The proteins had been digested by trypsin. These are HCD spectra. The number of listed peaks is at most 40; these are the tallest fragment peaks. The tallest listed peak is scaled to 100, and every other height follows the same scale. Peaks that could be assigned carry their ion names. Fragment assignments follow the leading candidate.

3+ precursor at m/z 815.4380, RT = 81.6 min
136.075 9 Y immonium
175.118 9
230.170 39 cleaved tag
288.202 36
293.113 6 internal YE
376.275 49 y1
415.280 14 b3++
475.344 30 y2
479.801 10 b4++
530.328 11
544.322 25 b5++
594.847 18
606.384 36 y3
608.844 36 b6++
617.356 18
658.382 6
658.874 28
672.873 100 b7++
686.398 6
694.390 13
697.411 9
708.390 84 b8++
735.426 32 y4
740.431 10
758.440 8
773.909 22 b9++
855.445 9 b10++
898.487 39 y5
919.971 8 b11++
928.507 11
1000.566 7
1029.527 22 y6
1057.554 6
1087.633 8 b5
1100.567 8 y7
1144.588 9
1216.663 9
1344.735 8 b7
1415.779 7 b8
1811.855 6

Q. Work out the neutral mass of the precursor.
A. 2443.292 Da, found by subtracting 1.00728 from the m/z and multiplying the difference by 3.

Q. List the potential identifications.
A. [TMT6plex]-K[TMT6plex]LEEEEQAMYEMVK[TMT6plex] - near certain